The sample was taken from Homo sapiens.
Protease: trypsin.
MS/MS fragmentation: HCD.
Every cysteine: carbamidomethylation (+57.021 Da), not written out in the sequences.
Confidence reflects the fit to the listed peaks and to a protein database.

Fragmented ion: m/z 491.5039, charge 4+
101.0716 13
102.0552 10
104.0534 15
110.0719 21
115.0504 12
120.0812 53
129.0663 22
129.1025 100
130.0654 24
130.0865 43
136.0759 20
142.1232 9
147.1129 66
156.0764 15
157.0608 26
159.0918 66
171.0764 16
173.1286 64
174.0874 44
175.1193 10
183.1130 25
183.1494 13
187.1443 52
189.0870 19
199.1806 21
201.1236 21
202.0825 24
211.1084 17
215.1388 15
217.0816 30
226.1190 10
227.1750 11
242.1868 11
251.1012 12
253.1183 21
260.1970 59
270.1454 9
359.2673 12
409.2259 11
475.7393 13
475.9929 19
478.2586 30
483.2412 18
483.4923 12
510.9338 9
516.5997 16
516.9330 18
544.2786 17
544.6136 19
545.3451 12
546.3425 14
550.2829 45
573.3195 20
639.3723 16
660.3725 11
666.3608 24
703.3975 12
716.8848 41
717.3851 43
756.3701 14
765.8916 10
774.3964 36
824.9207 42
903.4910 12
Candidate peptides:
1) NSLTDTWNKDKDWVLK: very strong, 99%
PTMs: none
Formula: C88H135N23O28
Explained intensity: 50%
From protein: Outer kinetochore KNL1 complex subunit KNL1 (KNL1, Q8NG31)
Location: 658-673
Neutral mass: 1961.986 Da
Ions assigned: y1 (147.1129), y2 (260.1970), y3 (359.2673), y4 (545.3451), y5 (660.3725), y7 (903.4910), y9(2+) (573.3195), y10(2+) (666.3608), y11(2+) (716.8848), y11(3+) (478.2586), y12(2+) (774.3964), y12(3+) (516.5997), y13(2+) (824.9207), y13(3+) (550.2829), b2 (202.0825), y1-18 (129.1025), y1-17 (130.0865), y2-18 (242.1868), a2 (174.0874), imm(W) (159.0918), y12(3+) 13C (516.9330), y11(2+) 13C (717.3851)